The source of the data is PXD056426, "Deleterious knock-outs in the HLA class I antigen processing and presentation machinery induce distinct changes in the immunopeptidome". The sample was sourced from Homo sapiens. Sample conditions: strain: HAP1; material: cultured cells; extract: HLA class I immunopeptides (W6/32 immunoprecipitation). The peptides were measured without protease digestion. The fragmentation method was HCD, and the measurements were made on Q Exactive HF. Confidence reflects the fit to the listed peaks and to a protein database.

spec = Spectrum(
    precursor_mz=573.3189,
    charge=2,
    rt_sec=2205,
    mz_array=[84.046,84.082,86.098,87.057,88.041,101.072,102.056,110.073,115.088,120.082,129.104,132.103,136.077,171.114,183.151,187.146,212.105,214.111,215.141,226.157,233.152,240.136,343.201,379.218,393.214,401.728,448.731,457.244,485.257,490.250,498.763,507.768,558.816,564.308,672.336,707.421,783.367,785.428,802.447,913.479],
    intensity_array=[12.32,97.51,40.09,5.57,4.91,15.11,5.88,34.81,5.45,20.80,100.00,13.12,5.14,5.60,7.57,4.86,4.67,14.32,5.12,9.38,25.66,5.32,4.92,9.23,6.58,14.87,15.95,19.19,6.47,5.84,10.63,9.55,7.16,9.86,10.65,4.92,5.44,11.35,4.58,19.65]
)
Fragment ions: 84.08: immonium K-NH3, 86.10: immonium L/I, 233.15: y2+, 913.48: b7+, 457.24: b7++, 448.73: b7-NH3++, 101.07: immonium Q, 132.10: y1+, 84.05: immonium E-H2O, 785.43: b6+, 672.34: b5+, 498.76: b8-H2O++, 564.31: precursor-H2O++, 507.77: b8++, 393.21: b6++, 102.06: immonium E, 240.14: b2-H2O+, 215.14: y2-H2O+, 343.20: y3-H2O+
Likeliest peptide: KEREEIQTL (prob. 99%)
PTMs: none
Elemental formula: C48H84N14O18
Matched intensity: 55%
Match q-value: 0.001
Measured neutral mass: 1144.623 Da
Residues the ladder does not order: K1-E5